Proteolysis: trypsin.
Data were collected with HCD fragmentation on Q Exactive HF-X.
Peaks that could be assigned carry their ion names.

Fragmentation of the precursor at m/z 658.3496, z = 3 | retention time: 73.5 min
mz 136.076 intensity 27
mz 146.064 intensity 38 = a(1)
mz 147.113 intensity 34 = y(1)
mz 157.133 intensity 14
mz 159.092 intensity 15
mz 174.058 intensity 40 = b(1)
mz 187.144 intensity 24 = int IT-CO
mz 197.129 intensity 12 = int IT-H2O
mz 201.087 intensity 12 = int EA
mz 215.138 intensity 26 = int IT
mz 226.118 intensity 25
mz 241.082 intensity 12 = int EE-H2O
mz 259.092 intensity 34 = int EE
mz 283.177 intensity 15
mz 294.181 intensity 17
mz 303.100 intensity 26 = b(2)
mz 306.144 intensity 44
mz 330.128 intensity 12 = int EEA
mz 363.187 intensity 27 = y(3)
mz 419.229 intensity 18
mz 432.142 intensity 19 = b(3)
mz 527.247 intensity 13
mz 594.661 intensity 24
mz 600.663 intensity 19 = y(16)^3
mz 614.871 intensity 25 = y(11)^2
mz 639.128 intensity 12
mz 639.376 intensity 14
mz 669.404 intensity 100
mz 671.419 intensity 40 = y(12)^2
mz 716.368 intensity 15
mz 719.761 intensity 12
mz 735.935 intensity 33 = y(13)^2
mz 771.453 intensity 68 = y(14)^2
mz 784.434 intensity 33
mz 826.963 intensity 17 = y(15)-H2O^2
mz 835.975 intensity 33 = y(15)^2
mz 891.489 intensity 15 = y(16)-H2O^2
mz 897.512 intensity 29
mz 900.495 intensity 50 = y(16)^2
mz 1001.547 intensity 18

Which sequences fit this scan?
(ac)-MEEAELVKGRLQAITDK
Estimated confidence: firm, 99%